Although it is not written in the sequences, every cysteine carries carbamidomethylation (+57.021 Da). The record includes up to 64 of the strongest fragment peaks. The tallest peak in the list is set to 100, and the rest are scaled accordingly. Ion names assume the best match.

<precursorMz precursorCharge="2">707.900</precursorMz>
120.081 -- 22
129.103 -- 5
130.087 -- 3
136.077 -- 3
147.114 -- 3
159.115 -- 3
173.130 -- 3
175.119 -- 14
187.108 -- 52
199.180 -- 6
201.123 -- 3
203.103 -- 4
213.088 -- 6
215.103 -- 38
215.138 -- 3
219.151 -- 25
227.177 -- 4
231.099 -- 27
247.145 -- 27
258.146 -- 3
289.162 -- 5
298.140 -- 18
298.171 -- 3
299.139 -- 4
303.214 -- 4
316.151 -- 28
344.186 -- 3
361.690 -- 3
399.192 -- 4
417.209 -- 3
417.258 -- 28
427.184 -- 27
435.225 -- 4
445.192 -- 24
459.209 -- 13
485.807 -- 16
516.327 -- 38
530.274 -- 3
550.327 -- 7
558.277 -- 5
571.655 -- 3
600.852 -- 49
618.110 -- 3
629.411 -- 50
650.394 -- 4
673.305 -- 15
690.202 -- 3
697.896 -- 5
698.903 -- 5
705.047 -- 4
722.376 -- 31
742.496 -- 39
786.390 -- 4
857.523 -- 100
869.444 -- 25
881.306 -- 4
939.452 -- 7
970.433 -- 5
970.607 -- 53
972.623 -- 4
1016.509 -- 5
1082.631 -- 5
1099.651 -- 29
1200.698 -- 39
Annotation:
| m/z | ion |
|---|---|
| 175.119 | y(1) |
| 289.162 | y(2) |
| 417.258 | y(3) |
| 516.327 | y(4) |
| 629.411 | y(5) |
| 742.496 | y(6) |
| 857.523 | y(7) |
| 970.607 | y(8) |
| 485.807 | y(8)^2+ |
| 1099.651 | y(9) |
| 550.327 | y(9)^2+ |
| 1200.698 | y(10) |
| 600.852 | y(10)^2+ |
| 215.103 | b(2) |
| 316.151 | b(3) |
| 445.192 | b(4) |
| 558.277 | b(5) |
| 673.305 | b(6) |
| 786.390 | b(7) |
| 1082.631 | y(9)-NH3 |
| 298.140 | b(3)-H2O |
| 427.184 | b(4)-H2O |
| 187.108 | a(2) |
| 173.130 | internal VT-CO |
| 199.180 | internal IL-CO |
| 201.123 | internal VT |
| 203.103 | internal TE-CO |
| 213.088 | internal TE-H2O |
| 227.177 | internal IL |
| 231.099 | internal TE |
| 459.209 | internal TEID |
Proposed peptide: DVTEIDILVKNR
Confidence in the match: firm
PTMs: none; Molecular formula: C61H107N17O21; Bonds covered: 10 of 11; From protein: Glycoprotein integral membrane protein 1 (GINM1, Q9NU53); Organism: Homo sapiens; Precursor neutral mass: 1413.785 Da; Residues whose order the peaks leave open: D1-V2

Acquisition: The analysed material came from Homo sapiens. Protein digestion was performed with trypsin. How were the ions fragmented? By HCD.